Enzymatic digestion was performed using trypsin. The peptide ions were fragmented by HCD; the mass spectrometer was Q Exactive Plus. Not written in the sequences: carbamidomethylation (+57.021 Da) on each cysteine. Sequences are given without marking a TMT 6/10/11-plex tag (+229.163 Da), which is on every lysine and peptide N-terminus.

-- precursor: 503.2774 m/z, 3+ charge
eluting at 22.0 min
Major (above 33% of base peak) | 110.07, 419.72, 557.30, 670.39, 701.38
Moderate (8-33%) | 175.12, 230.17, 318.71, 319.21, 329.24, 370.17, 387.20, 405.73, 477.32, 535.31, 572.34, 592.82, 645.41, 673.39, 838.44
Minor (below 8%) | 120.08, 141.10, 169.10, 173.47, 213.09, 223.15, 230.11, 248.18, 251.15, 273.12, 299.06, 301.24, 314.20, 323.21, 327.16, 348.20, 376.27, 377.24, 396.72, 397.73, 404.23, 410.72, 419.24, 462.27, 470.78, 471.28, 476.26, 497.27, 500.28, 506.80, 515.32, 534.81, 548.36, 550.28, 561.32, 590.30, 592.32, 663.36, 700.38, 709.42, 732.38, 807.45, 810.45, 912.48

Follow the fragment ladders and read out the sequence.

The 3+ precursor at m/z 503.2774 corresponds to a neutral mass of 1506.810 Da.

y ladder from the C-terminus, baseline water + proton = 19.018:
y1 175.12: +156.10 = R
y3 387.20: +212.08 = a gap (could be D + P, in either order)
y4 500.28: +113.08 = L/I
y5 557.30: +57.02 = G
y6 670.39: +113.09 = L/I
y7 807.45: +137.06 = H
Difference between MH+ and the last y ion: 700.37 = an unresolved gap

b ladder as read from the N-terminus, with a proton (1.007) as the base:
b1 329.24: +328.23 = V with the terminal +229.16
b2 515.32: +186.08 = W
b3 572.34: +57.02 = G
b4 701.38: +129.04 = E
b5 838.44: +137.06 = H

Putting the steps together: VWGEHLGL(212.08 Da)R. This is not a full sequence. Read L as L or I.

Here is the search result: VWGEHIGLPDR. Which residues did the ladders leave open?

PD accounts for the 212.08 gap (calc. 212.080).
Peptide mass: 1506.815 Da (calculated).

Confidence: 0.99
Fragment ions:
110.07,imm H
175.12,y1
213.09,int PD
223.15,int HI-CO
230.17,tag ion
251.15,int HI
273.12,y2-NH3
301.24,a1
329.24,b1
370.17,y3-NH3
387.20,y3
404.23,y7^2
410.72,b5-H2O^2
419.72,b5^2
476.26,b6^2
497.27,p-H2O^3
500.28,y4
515.32,b2
557.30,y5
561.32,b8^2
572.34,b3
590.30,y10^2
670.39,y6
673.39,a4
701.38,b4
807.45,y7
810.45,a5
838.44,b5